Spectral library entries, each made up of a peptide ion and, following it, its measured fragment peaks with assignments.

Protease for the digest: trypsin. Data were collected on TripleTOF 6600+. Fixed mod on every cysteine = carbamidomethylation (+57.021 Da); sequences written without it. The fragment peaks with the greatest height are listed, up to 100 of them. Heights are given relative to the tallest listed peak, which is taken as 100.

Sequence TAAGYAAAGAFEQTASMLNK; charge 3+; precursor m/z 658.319
m/z=120.082, relInt=60, annotation=immonium F; m/z=129.099, relInt=30; m/z=136.079, relInt=30
m/z=145.095, relInt=30, annotation=a2; m/z=173.090, relInt=100, annotation=b2; m/z=173.128, relInt=30
m/z=199.177, relInt=30; m/z=261.161, relInt=30, annotation=y2; m/z=277.119, relInt=21, annotation=internal FE
m/z=301.150, relInt=20, annotation=b4; m/z=348.154, relInt=20, annotation=internal AFE; m/z=373.147, relInt=20
m/z=411.185, relInt=20; m/z=436.208, relInt=20; m/z=443.229, relInt=30
m/z=465.226, relInt=20; m/z=476.223, relInt=20; m/z=517.238, relInt=40, annotation=b6-H2O
m/z=518.229, relInt=20; m/z=562.271, relInt=20; m/z=663.349, relInt=100, annotation=y6
m/z=716.328, relInt=30, annotation=b9-H2O; m/z=722.872, relInt=30; m/z=734.346, relInt=30, annotation=b9
m/z=764.405, relInt=81, annotation=y7; m/z=774.443, relInt=30; m/z=779.399, relInt=20
m/z=787.396, relInt=30; m/z=805.398, relInt=30, annotation=b10; m/z=892.460, relInt=81, annotation=y8
m/z=893.441, relInt=30; m/z=952.437, relInt=20, annotation=b11; m/z=955.510, relInt=20
m/z=965.530, relInt=20; m/z=969.496, relInt=20; m/z=982.490, relInt=30
m/z=987.378, relInt=20; m/z=994.440, relInt=20; m/z=1003.509, relInt=20
m/z=1004.491, relInt=20, annotation=y9-NH3; m/z=1018.549, relInt=20; m/z=1021.465, relInt=30
m/z=1133.515, relInt=20; m/z=1152.567, relInt=20; m/z=1168.556, relInt=40, annotation=y10
m/z=1202.601, relInt=20; m/z=1215.632, relInt=20; m/z=1296.643, relInt=40, annotation=y12
m/z=1297.623, relInt=20; m/z=1470.732, relInt=9
Confidence in the match: 99%